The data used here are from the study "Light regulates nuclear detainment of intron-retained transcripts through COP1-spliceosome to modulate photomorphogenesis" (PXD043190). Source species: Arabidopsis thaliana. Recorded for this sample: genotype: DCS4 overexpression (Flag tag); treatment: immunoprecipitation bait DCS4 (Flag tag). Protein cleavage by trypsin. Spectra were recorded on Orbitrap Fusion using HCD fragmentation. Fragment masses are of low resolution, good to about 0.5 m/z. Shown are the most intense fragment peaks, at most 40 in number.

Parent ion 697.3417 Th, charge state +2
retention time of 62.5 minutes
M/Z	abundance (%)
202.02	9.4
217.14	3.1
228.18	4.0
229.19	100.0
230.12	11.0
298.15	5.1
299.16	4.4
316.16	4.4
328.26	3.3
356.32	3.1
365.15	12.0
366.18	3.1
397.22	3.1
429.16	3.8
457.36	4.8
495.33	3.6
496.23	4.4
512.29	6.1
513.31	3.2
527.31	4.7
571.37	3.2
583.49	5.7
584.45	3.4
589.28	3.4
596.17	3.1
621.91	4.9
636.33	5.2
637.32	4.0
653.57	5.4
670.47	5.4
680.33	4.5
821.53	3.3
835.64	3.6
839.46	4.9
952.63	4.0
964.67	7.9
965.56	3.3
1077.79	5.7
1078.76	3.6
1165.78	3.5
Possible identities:
- SNYMSAGQINVPI - 99%
Formula: C60H96N16O20S
Theoretical neutral mass: 1392.6708 Da
Neutral mass: 1392.669 Da
Peptide ends: one end was not made by the enzyme
Residues the ladder does not order: S1-N2, S5-Q8, P12-I13
Annotated peaks:
ion	m/z
y2	229.19
y3	328.26
b2	202.02
b3	365.15
b4	496.23
b8	839.46
b9	952.63
b6-18	636.33
b3 isotope	366.18